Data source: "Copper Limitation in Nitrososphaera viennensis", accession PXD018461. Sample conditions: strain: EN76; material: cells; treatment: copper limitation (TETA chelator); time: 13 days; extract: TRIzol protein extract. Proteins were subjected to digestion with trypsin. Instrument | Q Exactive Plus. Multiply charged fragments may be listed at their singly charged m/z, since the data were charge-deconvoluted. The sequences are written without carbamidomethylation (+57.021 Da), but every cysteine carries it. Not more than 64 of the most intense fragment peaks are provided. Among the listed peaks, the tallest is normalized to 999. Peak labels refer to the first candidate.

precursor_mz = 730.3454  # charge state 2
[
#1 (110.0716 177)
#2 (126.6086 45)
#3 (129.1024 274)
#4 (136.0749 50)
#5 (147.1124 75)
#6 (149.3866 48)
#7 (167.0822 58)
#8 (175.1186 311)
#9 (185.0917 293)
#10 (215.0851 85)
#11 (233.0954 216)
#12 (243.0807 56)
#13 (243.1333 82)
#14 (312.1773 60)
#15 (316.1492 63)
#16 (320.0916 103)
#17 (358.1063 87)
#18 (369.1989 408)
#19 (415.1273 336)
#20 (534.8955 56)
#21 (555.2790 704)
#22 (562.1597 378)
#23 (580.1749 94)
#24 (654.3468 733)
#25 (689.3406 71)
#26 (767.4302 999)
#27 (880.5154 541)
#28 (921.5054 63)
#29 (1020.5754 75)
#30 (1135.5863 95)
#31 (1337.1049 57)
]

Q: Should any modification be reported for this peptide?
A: Yes, specifically oxidation on M5.

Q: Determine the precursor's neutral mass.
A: Multiplying (m/z − 1.00728) by 2 gives a neutral mass of 1458.676 Da.

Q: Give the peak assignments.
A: 175.1186: y1 +R | 312.1773: y2 +H | 369.1989: y3 +G | 555.2790: y4 +W | 654.3468: y5 +V | 767.4302: y6 +I | 880.5154: y7 +I | 580.1749: b5 | 1020.5754: y9-CH4SO | 243.0807: b2-H2O | 358.1063: b3-H2O | 415.1273: b4-H2O | 562.1597: b5-H2O | 233.0954: a2 | 320.0916: internal DGM(+15.99) | 110.0716: Imm-H

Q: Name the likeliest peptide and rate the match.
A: EMDGM(+15.99)IIVWGHR
How sure: 99%
Competing matches: none found

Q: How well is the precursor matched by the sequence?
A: Against the calculated m/z of 730.3447, the error is +1.0 ppm.